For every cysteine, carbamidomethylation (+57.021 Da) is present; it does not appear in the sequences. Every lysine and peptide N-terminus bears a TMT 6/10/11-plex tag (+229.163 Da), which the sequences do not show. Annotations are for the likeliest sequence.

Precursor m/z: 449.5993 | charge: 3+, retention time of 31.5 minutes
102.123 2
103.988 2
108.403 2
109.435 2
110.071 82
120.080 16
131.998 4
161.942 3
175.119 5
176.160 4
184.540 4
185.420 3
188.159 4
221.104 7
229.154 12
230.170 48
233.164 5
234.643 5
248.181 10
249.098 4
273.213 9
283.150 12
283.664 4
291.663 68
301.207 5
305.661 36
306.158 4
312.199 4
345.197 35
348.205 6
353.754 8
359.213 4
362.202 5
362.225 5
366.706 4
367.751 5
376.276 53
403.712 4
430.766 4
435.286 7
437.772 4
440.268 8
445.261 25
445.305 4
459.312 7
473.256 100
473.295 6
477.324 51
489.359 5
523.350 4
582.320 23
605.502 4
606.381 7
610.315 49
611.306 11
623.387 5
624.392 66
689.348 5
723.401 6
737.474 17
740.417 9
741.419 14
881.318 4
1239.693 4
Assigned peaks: y1 +K = 376.28 | y2 +T = 477.32 | y3 +F = 624.39 | y4 +L = 737.47 | y5^2+ +H = 437.77 | b1 +D = 345.20 | b2 +Q = 473.26 | b3 +H = 610.32 | b3^2+ = 305.66 | b4 +L = 723.40 | b4^2+ = 362.20 | y2-18 = 459.31 | y3-18 = 606.38 | a2 = 445.26 | a3 = 582.32 | imm. H = 110.07 | imm. F = 120.08 | intact tag = 230.17
Peptide call: DQHLFTK
Estimated confidence: 99%
Formula: C56[13C]8H101N13[15N]2O16
Monoisotopic mass: 1345.7760 Da
Error: +0.1 ppm
Intensity explained: 67%
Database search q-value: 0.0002
Species: Felis catus

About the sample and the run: Organism of origin: Felis catus. The protein sample was treated with trypsin for digestion. These spectra were measured on Orbitrap Fusion Lumos.